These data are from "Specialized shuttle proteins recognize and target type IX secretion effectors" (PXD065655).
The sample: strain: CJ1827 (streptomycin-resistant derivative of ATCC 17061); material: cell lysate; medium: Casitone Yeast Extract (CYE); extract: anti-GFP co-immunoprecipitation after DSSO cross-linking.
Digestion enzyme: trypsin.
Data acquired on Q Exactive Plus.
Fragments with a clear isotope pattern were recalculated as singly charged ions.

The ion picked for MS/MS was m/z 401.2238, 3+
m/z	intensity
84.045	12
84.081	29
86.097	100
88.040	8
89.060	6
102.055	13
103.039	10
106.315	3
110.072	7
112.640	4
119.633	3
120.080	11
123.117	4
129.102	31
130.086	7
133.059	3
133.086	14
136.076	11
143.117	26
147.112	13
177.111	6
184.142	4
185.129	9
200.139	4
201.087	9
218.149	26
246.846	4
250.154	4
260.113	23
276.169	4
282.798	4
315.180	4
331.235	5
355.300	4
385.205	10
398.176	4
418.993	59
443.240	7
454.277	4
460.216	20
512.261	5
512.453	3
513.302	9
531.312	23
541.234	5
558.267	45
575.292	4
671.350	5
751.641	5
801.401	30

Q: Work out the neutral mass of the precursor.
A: (m/z − 1.00728) × 3 = 1200.650 Da.

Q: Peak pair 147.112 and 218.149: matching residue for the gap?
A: Delta = 71.037; match: alanine (A) (residue mass 71.037).

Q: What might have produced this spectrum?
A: KWQDIEALAK
Confidence: near certain

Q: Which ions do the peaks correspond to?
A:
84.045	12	imm E-18
84.081	29	imm K-17
86.097	100	imm L/I
88.040	8	imm D
89.060	6	unassigned
102.055	13	imm E
103.039	10	unassigned
106.315	3	unassigned
110.072	7	unassigned
112.640	4	unassigned
119.633	3	unassigned
120.080	11	unassigned
123.117	4	unassigned
129.102	31	y1-18
130.086	7	y1-17
133.059	3	unassigned
133.086	14	unassigned
136.076	11	unassigned
143.117	26	unassigned
147.112	13	y1
177.111	6	unassigned
184.142	4	unassigned
185.129	9	unassigned
200.139	4	y2-18
201.087	9	unassigned
218.149	26	y2
246.846	4	unassigned
250.154	4	unassigned
260.113	23	unassigned
276.169	4	unassigned
282.798	4	unassigned
315.180	4	b2
331.235	5	y3
355.300	4	unassigned
385.205	10	internal EALA
398.176	4	unassigned
418.993	59	unassigned
443.240	7	b3
454.277	4	unassigned
460.216	20	unassigned
512.261	5	unassigned
512.453	3	unassigned
513.302	9	y5-18
531.312	23	y5
541.234	5	b4-17
558.267	45	b4
575.292	4	unassigned
671.350	5	b5
751.641	5	unassigned
801.401	30	unassigned

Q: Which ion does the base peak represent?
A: Ion imm L/I is the peak at m/z 86.097: the immonium ion of leucine or isoleucine.